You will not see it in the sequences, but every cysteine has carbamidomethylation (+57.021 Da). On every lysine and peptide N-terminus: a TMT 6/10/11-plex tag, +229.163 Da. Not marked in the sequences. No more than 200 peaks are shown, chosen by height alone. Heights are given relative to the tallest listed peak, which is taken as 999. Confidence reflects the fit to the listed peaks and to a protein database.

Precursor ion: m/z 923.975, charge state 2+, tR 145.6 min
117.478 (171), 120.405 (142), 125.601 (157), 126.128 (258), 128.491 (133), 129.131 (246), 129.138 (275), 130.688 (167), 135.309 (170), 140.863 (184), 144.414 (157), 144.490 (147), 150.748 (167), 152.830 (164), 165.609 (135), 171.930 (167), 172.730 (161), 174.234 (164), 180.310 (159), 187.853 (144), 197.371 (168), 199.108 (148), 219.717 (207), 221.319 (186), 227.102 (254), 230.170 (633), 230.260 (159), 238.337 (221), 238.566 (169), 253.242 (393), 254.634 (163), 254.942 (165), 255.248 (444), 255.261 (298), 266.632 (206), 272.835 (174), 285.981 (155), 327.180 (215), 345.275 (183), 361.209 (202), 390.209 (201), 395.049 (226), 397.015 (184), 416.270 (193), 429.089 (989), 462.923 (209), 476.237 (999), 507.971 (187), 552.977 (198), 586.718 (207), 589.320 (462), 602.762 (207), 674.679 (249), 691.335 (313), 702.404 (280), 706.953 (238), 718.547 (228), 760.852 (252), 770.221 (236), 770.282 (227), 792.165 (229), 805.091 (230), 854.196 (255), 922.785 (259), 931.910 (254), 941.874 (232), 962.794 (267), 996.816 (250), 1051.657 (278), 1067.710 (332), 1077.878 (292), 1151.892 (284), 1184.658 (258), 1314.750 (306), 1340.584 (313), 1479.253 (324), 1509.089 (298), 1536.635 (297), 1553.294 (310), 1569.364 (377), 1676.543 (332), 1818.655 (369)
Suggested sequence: MDILPELDTAESQR (fairly confident)
Modifications: only the fixed ones | Calculated mass: 1845.9345 Da | Matched intensity: 19% | Cleavages seen: 6 of 13 | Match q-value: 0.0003 | Measured neutral mass: 1845.935 Da
Marked peaks:
390.209	y3
691.335	y6
361.209	b1
476.237	b2
589.320	b3
702.404	b4
230.170	whole tag
126.128	tag reporter
129.131	tag reporter
129.138	tag reporter

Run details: The sample material stems from Cyprinodon variegatus. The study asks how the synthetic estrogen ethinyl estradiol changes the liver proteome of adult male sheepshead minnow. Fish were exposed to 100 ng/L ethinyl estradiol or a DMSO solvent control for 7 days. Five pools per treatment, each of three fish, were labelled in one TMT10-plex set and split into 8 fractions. Conditions of this sample: run type: fraction series; material: liver; sex: male; TMT mix: 5 ethinyl estradiol 100 ng/L pools and 5 solvent control (DMSO) pools; time: 7 days exposure. The digesting enzyme was trypsin. The mass spectrometer was LTQ Orbitrap Elite.